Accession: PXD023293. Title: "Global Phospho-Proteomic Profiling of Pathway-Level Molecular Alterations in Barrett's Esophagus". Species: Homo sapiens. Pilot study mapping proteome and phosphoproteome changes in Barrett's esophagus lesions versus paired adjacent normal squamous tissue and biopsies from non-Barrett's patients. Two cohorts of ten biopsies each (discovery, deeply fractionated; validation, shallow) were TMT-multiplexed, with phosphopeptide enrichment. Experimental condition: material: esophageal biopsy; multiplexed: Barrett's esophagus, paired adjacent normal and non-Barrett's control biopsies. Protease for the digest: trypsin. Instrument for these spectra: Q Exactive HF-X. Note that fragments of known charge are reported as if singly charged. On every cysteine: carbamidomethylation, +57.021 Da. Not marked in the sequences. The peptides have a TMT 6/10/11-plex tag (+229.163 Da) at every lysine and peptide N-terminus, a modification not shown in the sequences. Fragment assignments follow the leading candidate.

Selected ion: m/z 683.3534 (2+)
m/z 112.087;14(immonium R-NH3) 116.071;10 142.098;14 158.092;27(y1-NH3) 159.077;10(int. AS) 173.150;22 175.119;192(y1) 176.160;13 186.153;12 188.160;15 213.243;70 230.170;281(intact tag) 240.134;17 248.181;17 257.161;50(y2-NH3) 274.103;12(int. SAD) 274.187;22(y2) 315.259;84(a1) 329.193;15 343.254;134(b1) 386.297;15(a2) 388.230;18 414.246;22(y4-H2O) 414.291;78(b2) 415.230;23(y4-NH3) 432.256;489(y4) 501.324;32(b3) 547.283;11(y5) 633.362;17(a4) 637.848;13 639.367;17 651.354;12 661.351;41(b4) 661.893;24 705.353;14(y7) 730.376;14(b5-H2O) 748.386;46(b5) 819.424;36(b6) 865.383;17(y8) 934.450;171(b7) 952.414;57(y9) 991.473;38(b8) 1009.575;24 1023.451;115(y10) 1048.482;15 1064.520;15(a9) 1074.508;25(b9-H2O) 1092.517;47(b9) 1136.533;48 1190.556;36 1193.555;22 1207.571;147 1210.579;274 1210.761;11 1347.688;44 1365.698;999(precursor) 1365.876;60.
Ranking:
#1 LASCSADGTVR (near certain, 99%)
Formula: C52[13C]4H97N16[15N]O20S
Mass error: +0.1 ppm
Bonds covered: 10 of 10
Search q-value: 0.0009
Stretches of unproven order: none